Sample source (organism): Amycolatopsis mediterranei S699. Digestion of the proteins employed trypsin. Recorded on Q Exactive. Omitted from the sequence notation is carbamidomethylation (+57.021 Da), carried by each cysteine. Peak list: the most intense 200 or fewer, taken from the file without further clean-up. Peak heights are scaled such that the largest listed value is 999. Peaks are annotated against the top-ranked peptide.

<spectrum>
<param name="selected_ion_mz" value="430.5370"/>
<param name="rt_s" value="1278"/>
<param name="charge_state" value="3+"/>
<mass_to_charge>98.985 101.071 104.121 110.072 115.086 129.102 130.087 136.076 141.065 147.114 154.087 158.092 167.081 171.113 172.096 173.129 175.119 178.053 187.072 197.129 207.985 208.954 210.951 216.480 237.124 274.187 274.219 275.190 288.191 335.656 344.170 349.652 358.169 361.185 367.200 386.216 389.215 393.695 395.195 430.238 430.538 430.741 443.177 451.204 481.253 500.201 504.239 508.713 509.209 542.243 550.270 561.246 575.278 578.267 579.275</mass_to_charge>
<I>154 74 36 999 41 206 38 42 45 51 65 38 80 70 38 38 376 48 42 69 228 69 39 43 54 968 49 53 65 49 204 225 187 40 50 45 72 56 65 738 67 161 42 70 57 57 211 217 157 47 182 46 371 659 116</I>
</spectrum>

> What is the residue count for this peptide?
The peptide has 11 residues.

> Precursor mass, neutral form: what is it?
Subtract 1.00728 from the m/z and multiply the result by 3: 1288.589 Da.

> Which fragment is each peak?
immonium H at 110.072 | immonium Y at 136.076 | y1-17 at 158.092 | y1 at 175.119 | internal AD at 187.072 | y2 at 274.187 | y2 isotope at 275.190 | b6-17^2 at 349.652 | b6^2 at 358.169 | y3 at 389.215 | p^3 at 430.538 | b8^2 at 451.204 | b9-17^2 at 500.201 | y4 at 504.239 | b9^2 at 508.713 | a5 at 550.270 | b5-17 at 561.246 | y5 at 575.278 | b5 at 578.267 | b5 isotope at 579.275

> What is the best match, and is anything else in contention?
RYGSNHADDVR [firm]

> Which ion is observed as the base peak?
The identity of the m/z 110.072 peak is immonium H: the immonium ion of histidine.

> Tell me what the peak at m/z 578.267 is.
m/z 578.267 is b5: the first 5 residues (RYGSN), charge 1+.

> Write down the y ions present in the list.
y1, y2, y3, y4 and y5.